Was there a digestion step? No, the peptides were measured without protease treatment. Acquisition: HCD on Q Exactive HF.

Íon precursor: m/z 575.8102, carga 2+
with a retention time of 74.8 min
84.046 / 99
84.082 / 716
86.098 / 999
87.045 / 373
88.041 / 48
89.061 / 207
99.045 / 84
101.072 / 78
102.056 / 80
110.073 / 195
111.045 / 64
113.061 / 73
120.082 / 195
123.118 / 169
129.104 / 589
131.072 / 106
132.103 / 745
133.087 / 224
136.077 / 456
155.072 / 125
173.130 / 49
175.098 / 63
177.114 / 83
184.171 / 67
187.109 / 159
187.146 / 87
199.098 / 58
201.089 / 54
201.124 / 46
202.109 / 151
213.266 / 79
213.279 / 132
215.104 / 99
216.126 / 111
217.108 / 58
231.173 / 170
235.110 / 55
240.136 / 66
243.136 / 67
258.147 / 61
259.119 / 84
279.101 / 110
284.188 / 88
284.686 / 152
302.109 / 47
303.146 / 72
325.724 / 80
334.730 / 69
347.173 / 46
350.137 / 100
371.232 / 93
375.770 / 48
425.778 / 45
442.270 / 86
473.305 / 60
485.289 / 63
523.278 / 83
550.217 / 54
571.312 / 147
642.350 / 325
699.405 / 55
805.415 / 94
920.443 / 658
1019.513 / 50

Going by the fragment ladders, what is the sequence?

From precursor m/z 575.8102 and charge 2+, the neutral mass comes to 1149.606 Da.

b series, read from the N-terminus, beginning at a proton (1.007):
b2 258.147: +257.140 = a gap, perhaps E + K, or R + T
b3 371.232: +113.085 = L/I
b4 442.270: +71.038 = A
b5 571.312: +129.042 = E
b6 642.350: +71.038 = A
b7 805.415: +163.065 = Y
b8 920.443: +115.028 = D
b9 1019.513: +99.070 = V
Gap from the last b ion to MH+ - H2O: 113.09 = L/I

From these steps alone: (257.140 Da)LAEAYDVL. I and L are not distinguished.

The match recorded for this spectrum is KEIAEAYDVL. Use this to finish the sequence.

KE accounts for the 257.140 gap (calc. 257.138).
Peptide mass: 1149.592 Da (calculated).

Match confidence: secure
Identified fragments:
- 86.098: imm. L/I
- 132.103: y1+
- 84.082: imm. K-NH3
- 920.443: b8+
- 136.077: imm. Y
- 642.350: b6+
- 231.173: y2+
- 571.312: b5+
- 350.137: internal-AYD
- 84.046: imm. E-H2O
- 805.415: b7+
- 371.232: b3+
- 442.270: b4+
- 102.056: imm. E
- 240.136: b2-H2O+
- 258.147: b2+
- 1019.513: b9+
- 88.041: imm. D